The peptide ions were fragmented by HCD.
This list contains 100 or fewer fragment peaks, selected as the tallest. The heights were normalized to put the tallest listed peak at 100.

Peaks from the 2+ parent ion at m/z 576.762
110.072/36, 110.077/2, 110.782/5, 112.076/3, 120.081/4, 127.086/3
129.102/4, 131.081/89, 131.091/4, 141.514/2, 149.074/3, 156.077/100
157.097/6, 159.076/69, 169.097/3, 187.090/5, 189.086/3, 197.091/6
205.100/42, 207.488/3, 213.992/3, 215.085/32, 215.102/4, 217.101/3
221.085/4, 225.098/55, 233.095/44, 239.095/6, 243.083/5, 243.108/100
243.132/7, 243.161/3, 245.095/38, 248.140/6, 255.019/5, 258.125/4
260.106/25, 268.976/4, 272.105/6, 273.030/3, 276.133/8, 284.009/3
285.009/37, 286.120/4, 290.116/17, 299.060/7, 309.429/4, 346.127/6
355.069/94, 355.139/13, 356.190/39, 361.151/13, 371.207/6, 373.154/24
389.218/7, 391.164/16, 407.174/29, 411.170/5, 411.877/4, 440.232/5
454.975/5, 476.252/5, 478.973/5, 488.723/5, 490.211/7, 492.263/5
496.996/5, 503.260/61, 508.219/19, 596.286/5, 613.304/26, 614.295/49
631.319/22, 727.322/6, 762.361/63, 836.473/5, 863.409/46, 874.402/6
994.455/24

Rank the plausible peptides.
SAMTMQFISH
Assignment confidence: 0.99

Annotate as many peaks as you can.
* 156.077 = y1
* 243.108 = y2
* 131.081 = a2
* 159.076 = b2
* 762.361 = y6
* 503.260 = y4
* 225.098 = y2-H2O
* 614.295 = y5-NH3
* 863.409 = y7
* 233.095 = int(MT)
* 205.100 = int(MT-CO)
* 356.190 = y3
* 110.072 = imm H
* 215.085 = int(MT-H2O)
* 407.174 = int(MQF)
* 613.304 = y5-H2O
* 260.106 = int(MQ)
* 994.455 = y8
* 373.154 = b4-H2O
* 631.319 = y5
* 508.219 = int(TMQF)
* 290.116 = b3
* 391.164 = b4
* 361.151 = int(TMQ)
* 276.133 = int(QF)
* 389.218 = int(QFI)
* 272.105 = b3-H2O
* 248.140 = int(QF-CO)
* 488.723 = y8-H2O^2
* 476.252 = int(QFIS)
* 120.081 = imm F

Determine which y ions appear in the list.
y1, y2, y3, y4, y5, y6, y7 and y8.

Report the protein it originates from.
GTP-binding protein Rit1 (RIT1, Q92963), residues 35 to 44; it is shared, with other genes numbering 1.

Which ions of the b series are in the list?
b2, b3 and b4.

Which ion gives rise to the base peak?
The ion at m/z 156.077 is y1, corresponding to the last residue (H), charge 1+.